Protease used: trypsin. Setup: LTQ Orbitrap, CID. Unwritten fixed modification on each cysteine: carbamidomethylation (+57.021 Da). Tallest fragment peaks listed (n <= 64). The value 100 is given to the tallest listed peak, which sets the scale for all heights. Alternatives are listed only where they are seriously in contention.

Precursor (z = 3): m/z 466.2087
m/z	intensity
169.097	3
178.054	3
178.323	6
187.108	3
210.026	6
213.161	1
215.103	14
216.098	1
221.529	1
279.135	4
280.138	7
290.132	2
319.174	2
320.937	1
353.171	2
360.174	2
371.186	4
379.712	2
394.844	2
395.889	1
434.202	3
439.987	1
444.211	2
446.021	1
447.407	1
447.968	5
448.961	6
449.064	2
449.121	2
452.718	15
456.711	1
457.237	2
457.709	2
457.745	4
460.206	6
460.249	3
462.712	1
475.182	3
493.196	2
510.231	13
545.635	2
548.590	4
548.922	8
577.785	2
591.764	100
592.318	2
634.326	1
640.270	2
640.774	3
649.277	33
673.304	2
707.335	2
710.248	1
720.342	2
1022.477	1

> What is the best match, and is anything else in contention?
1. VDYDYGHIN[Deamidated]GSR (prob. 98%)

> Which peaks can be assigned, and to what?
187.108 a2 | 215.103 b2 | 319.174 y3 | 371.186 y7(2+) | 394.844 y10(3+) | 434.202 y4 | 452.718 y8(2+) | 460.206 precursor-18(3+) | 475.182 b4-18 | 493.196 b4 | 510.231 y9(2+) | 591.764 y10(2+) | 640.270 y11-18(2+) | 640.774 y11-18(2+) isotope | 649.277 y11(2+)